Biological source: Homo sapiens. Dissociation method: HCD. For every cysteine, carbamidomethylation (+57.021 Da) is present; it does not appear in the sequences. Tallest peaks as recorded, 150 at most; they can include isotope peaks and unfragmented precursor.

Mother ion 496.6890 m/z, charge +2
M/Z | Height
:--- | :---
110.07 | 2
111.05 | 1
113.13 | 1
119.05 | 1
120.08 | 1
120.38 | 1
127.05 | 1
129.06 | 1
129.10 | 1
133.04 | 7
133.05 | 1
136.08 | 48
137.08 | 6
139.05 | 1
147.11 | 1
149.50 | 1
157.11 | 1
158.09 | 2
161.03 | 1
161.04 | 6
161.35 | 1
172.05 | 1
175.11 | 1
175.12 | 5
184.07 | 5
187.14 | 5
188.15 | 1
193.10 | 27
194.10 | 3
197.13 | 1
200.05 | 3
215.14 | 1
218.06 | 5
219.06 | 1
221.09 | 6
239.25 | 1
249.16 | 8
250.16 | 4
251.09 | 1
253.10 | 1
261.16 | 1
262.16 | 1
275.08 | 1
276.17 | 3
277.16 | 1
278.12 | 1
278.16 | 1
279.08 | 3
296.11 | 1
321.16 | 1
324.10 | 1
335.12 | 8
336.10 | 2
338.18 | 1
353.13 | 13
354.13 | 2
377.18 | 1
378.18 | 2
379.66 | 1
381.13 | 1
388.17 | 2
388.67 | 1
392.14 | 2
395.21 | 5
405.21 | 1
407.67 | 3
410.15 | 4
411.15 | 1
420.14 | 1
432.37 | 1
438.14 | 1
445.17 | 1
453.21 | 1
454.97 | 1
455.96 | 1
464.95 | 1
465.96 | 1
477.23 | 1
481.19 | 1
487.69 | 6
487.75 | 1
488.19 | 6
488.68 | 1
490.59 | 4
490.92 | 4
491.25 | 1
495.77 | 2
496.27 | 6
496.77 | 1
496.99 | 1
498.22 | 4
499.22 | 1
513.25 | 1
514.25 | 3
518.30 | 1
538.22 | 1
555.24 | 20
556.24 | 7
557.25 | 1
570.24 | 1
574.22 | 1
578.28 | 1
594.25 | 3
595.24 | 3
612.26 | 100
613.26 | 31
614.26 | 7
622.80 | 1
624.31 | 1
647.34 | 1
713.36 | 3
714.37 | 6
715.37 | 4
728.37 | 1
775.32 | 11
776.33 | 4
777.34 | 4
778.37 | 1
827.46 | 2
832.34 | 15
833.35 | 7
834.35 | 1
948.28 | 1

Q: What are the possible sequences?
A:
1. CGYGCGYR | probable

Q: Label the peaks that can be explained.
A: 612.26 [y5] | 136.08 [immonium Y] | 613.26 [y5 iso1] | 193.10 [int(GY-28)] | 555.24 [y4] | 832.34 [y7] | 353.13 [a3] | 775.32 [y6] | 833.35 [y7 iso1] | 556.24 [y4 iso1] | 133.04 [a1] | 137.08 [immonium Y iso1] | 221.09 [int(GY)] | 487.69 [precursor-18^2+] | 488.19 [precursor-18^2+ iso1] | 218.06 [b2] | 175.12 [y1] | 395.21 [y3] | 410.15 [a4] | 776.33 [y6 iso1] | 595.24 [y5-17] | 194.10 [int(GY-28) iso1] | 200.05 [b2-18] | 354.13 [a3 iso1] | 388.17 [y6^2+] | 158.09 [y1-17] | 275.08 [int(GCG)] | 420.14 [b4-18] | 388.67 [y6^2+ iso1] | 321.16 [y2-17] | 834.35 [y7 iso2] | 411.15 [a4 iso1] | 438.14 [b4] | 557.25 [y4 iso2] | 381.13 [b3] | 278.12 [y4^2+] | 338.18 [y2] | 379.66 [y6-17^2+] | 219.06 [b2 iso1] | 157.11 [y1-18]

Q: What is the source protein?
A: Keratin-associated protein 20-1 (KRTAP20-1, Q3LI63), residues 18 to 25.

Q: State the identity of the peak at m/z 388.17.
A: m/z 388.17: y6^2+, the last 6 residues (YGCGYR), charge 2+.